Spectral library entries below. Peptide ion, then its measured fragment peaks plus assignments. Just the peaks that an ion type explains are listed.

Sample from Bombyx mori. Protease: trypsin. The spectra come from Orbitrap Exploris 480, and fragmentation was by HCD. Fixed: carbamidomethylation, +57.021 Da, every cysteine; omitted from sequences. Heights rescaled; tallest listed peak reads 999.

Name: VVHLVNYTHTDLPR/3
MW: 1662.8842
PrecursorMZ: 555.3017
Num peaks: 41
171.150 729 a2
175.119 482 y1
185.165 322 internal-LV-CO
186.124 114 internal-VN-CO
199.145 98 b2
213.161 147 internal-LV
214.119 199 internal-VN
223.156 711 internal-HL-CO
237.136 277 internal-VH
239.115 116 internal-TH
251.151 781 internal-HL
255.145 204 y2-NH3
272.172 312 y2
318.194 111 b3-H2O
327.206 122 internal-LVN
336.204 704 b3
350.220 209 internal-VHL
360.694 267 y6-H2O++
369.699 347 y6++
385.257 844 y3
420.222 119 y7++
449.291 154 b4
464.262 159 internal-HLVN
483.256 425 y4-NH3
489.258 802 y12+++
500.284 296 y4
501.754 141 y8++
558.777 296 y9++
599.309 194 y10-H2O++
601.332 999 y5
608.310 353 y10++
655.848 110 y11-H2O++
662.405 139 b6
664.855 278 y11++
720.380 123 y6-H2O
733.383 233 y12++
738.391 763 y6
839.440 455 y7
1002.501 241 y8
1116.546 422 y9
1215.616 340 y10
Match probability: 99%

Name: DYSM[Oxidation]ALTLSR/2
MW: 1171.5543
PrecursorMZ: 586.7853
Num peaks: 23
136.076 383 immonium Y
158.093 80 y1-NH3
175.119 645 y1
201.124 43 internal-LS
217.064 55 internal-SM[Oxidation]-H2O
235.076 159 internal-SM[Oxidation]
245.124 60 y2-NH3
251.103 999 a2
262.151 109 y2
279.098 164 b2
306.112 96 internal-SM[Oxidation]A
348.120 140 b3-H2O
366.130 70 b3
375.235 112 y3
476.284 433 y4
495.152 41 b4-H2O
554.790 55 prec-CH4SO++
589.368 404 y5
660.405 706 y6
743.446 196 y7-CH4SO
807.444 91 y7
830.475 505 y8-CH4SO
894.473 229 y8
Match probability: 99%

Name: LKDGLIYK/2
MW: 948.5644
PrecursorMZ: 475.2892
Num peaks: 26
101.107 12 immonium K
129.103 999 y1-H2O
130.087 109 y1-NH3
136.076 169 immonium Y
147.113 181 y1
225.160 20 b2-NH3
242.187 34 b2
244.131 22 internal-KD
284.198 25 internal-GLI
286.140 186 internal-DGL
292.166 30 y2-H2O
310.177 221 y2
357.215 20 b3
399.225 68 internal-DGLI
410.236 63 y7-NH3++
414.237 21 b4
418.748 101 y7++
423.263 50 y3
499.326 36 a5
527.320 57 b5
593.367 84 y5
640.408 16 b6
690.384 42 y6-H2O
708.395 345 y6
818.474 24 y7-H2O
836.490 119 y7
Match probability: 99%